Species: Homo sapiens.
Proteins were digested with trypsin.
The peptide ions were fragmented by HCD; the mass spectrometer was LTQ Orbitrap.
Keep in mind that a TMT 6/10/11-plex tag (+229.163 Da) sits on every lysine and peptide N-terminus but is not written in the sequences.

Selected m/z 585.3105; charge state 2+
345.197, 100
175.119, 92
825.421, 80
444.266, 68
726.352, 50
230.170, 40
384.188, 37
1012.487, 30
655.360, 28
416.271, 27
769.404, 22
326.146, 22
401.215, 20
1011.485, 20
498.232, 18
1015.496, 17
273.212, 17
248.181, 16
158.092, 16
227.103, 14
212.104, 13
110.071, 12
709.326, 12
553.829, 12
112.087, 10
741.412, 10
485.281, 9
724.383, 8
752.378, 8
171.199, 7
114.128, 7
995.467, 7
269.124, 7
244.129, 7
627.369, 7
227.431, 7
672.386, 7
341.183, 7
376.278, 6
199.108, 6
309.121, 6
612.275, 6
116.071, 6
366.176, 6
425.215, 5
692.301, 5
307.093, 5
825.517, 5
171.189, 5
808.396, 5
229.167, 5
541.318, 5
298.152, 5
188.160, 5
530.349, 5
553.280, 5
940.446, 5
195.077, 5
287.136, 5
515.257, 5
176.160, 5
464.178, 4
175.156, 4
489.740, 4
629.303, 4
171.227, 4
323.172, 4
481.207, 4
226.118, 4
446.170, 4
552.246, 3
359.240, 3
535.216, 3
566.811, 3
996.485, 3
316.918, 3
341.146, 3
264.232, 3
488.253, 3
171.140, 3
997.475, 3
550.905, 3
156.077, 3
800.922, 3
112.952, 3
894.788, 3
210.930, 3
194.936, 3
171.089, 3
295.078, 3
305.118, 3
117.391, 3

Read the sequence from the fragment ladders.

For precursor m/z 585.3105 and charge 2+: neutral mass 1168.606 Da.

The y-ion series, read from the C-terminus, with a start of 19.018 (water plus a proton):
y1 175.119: +156.101 = R
y3 401.215: +226.096 = a gap, perhaps E + P
y4 515.257: +114.042 = N
y5 629.303: +114.046 = N
y6 726.352: +97.049 = P
y7 825.421: +99.069 = V
Last y ion to whole peptide (MH+): 344.19 = D with the terminal +229.16

Series: b; read from: N-terminus; start: a proton (1.007):
b1 345.197: +344.190 = D with the terminal +229.16
b2 444.266: +99.069 = V
b3 541.318: +97.052 = P
b4 655.360: +114.042 = N
b5 769.404: +114.044 = N
MH+ less water exceeds the last b ion by 382.20, corresponding to an unresolved gap

Partial sequence: DVPNN<gap 226.096>R.

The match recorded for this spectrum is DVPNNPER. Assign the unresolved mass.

Gap 226.096 -> PE (226.095)
Calculated mass 1168.604 Da; observed 1168.606 Da.

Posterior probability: 0.99
Interpreted peaks: imm. R-NH3 at 112.087, y1-NH3 at 158.092, y1 at 175.119, internal PE-CO at 199.108, internal PN at 212.104, internal PE at 227.103, tag ion at 230.170, y2-NH3 at 287.136, internal PNN at 326.146, internal NPE at 341.146, b1 at 345.197, y3-NH3 at 384.188, y3 at 401.215, a2 at 416.271, internal VPNN at 425.215, b2 at 444.266, y4-NH3 at 498.232, y4 at 515.257, b3 at 541.318, y5-NH3 at 612.275, a4 at 627.369, y5 at 629.303, b4 at 655.360, y6-NH3 at 709.326, y6 at 726.352, a5 at 741.412, b5-NH3 at 752.378, b5 at 769.404, y7-NH3 at 808.396, y7 at 825.421